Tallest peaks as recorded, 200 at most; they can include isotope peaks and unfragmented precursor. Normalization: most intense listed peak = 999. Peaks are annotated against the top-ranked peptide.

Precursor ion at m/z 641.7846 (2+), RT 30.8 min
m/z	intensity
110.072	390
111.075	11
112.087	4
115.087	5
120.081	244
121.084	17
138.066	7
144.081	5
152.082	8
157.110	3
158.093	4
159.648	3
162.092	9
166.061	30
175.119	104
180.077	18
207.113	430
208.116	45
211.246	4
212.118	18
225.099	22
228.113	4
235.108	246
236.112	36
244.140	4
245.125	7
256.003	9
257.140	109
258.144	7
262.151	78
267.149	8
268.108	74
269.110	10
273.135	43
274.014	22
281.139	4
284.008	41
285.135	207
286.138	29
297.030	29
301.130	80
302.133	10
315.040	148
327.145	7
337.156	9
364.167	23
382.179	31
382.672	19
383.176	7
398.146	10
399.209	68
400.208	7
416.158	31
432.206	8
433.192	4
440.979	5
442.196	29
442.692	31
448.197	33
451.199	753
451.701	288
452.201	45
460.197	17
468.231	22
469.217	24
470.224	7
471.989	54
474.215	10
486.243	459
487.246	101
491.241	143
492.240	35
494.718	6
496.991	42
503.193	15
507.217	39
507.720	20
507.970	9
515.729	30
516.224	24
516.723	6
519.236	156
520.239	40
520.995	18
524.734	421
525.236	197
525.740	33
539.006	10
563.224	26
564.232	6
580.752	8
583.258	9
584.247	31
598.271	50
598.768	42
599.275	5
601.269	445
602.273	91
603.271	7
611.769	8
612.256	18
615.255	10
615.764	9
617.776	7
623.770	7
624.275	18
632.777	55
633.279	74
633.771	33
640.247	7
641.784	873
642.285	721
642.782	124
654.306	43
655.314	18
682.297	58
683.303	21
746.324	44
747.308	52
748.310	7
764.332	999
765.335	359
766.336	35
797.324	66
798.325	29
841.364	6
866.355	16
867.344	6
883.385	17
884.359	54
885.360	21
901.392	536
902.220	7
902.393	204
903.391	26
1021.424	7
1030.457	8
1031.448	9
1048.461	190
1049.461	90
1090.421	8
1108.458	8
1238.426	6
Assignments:
* 110.072 = H immonium
* 111.075 = H immonium isotope
* 112.087 = R-NH3 immonium
* 120.081 = F immonium
* 121.084 = F immonium isotope
* 157.110 = y(1)-H2O
* 158.093 = y(1)-NH3
* 175.119 = y(1)
* 207.113 = a(2)
* 208.116 = a(2) isotope
* 225.099 = int(SH)
* 235.108 = b(2)
* 236.112 = b(2) isotope
* 244.140 = y(2)-H2O
* 245.125 = y(2)-NH3
* 257.140 = int(FH-CO)
* 258.144 = int(FH-CO) isotope
* 262.151 = y(2)
* 273.135 = int(HY-CO)
* 285.135 = int(FH)
* 286.138 = int(FH) isotope
* 301.130 = int(HY)
* 302.133 = int(HY) isotope
* 364.167 = b(3)-H2O
* 382.179 = b(3)
* 382.672 = y(6)^2
* 383.176 = y(6)^2 isotope
* 399.209 = y(3)
* 416.158 = int(HYD)
* 432.206 = int(FFH)
* 442.196 = y(7)-H2O^2
* 448.197 = int(FHY)
* 451.199 = y(7)^2
* 451.701 = y(7)^2 isotope
* 452.201 = y(7)^2 2nd isotope
* 468.231 = y(4)-H2O
* 469.217 = y(4)-NH3
* 470.224 = y(4)-NH3 isotope
* 486.243 = y(4)
* 487.246 = y(4) isotope
* 491.241 = a(4)
* 492.240 = a(4) isotope
* 515.729 = y(8)-H2O^2
* 516.224 = y(8)-NH3^2
* 516.723 = y(8)-NH3^2 isotope
* 519.236 = b(4)
* 520.239 = b(4) isotope
* 524.734 = y(8)^2
* 525.236 = y(8)^2 isotope
* 525.740 = y(8)^2 2nd isotope
* 563.224 = int(FHYD)
* 564.232 = int(FHYD) isotope
* 583.258 = y(5)-H2O
* 584.247 = y(5)-NH3
* 598.271 = y(9)^2
* 598.768 = y(9)^2 isotope
* 599.275 = y(9)^2 2nd isotope
* 601.269 = y(5)
* 602.273 = y(5) isotope
* 603.271 = y(5) 2nd isotope
* 632.777 = prec-H2O^2
* 633.279 = prec-H2O^2 isotope
* 641.784 = prec^2
* 642.285 = prec^2 isotope
* 642.782 = prec^2 2nd isotope
* 654.306 = a(5)
* 655.314 = a(5) isotope
* 682.297 = b(5)
* 683.303 = b(5) isotope
* 746.324 = y(6)-H2O
* 747.308 = y(6)-NH3
* 748.310 = y(6)-NH3 isotope
* 764.332 = y(6)
* 765.335 = y(6) isotope
* 766.336 = y(6) 2nd isotope
* 797.324 = b(6)
* 798.325 = b(6) isotope
* 866.355 = b(7)-H2O
* 883.385 = y(7)-H2O
* 884.359 = b(7)
* 885.360 = b(7) isotope
* 901.392 = y(7)
* 902.393 = y(7) isotope
* 903.391 = y(7) 2nd isotope
* 1021.424 = b(8)
* 1030.457 = y(8)-H2O
* 1048.461 = y(8)
* 1049.461 = y(8) isotope
* 1108.458 = b(9)
Interpretation: SFFHYDSHSR
Chance of being right: 0.99
Modifications: none; Chemical formula: C58H75N17O17; Explained intensity: 92%; Bonds covered: 9 of 9; Taxon: Homo sapiens; Observed mass: 1281.555 Da; Residues whose order the peaks leave open: none

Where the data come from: The sample is from Homo sapiens. Fragmentation by HCD.